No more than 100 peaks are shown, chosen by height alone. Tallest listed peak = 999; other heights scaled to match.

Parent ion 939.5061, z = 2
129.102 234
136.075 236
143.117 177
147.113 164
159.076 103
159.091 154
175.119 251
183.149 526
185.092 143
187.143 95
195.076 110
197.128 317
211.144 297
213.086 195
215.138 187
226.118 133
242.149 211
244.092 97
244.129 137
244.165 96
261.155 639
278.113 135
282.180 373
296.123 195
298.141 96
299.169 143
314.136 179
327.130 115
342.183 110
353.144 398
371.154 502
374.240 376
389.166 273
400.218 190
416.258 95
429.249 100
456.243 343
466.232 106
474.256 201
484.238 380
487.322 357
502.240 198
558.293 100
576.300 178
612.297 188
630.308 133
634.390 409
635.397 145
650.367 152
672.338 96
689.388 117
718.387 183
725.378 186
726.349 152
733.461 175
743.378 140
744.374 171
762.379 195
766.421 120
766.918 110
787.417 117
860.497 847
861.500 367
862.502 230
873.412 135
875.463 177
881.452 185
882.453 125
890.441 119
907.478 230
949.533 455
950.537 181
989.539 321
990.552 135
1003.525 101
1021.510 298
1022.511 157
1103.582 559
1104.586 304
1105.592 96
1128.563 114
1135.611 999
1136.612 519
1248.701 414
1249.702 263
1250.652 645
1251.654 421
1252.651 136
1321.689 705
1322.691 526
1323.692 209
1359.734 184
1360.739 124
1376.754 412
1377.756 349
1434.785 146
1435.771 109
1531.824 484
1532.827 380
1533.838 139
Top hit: ETTGIQIWSEVFLINK
Assignment confidence: almost certain, 99%
Formula: C87H136N20O26
Calculated monoisotopic mass: 1876.9935 Da
Cleavages seen: 11 of 15
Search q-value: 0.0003
From protein: Atlastin-1 (Atl1, Q8BH66)
Order not fixed by the main ion series: E1-G4, S9-E10
Marked peaks: y9 1135.611 | y2 261.155 | y9 M+1 1136.612 | b4-18 371.154 | y8 949.533 | y10 1248.701 | y11 1376.754 | y5 634.390 | b5-18 484.238 | y3 374.240 | y4 487.322 | y11 M+1 1377.756 | b4 389.166 | y10 M+1 1249.702 | y1-18 129.102 | b2-18 213.086 | int(TGIQ) 400.218 | b6-18 612.297 | b7-18 725.378 | y11-17 1359.734 | y8 M+1 950.537 | b3-18 314.136 | y6 733.461 | y1 147.113 | imm. W 159.091 | y5 M+1 635.397 | int(GIQ) 299.169 | y2-17 244.129 | b6 630.308 | y11-17 M+1 1360.739

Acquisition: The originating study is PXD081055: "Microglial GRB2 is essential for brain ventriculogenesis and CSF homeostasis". Sample organism: Mus musculus. The study asks how loss of the adaptor protein GRB2 in microglia affects brain development and cerebrospinal fluid homeostasis. Whole brains from control (Grb2 fl/fl) mice and hydrocephalic mice with microglia-specific Grb2 deletion (Cx3cr1-Cre Grb2 fl/fl) were compared by label-free proteomics. Conditions of this sample: material: whole brain; genotype: wild type (Grb2 fl/fl control). The peptides come from proteins digested with trypsin. Acquired on Q Exactive Plus with HCD.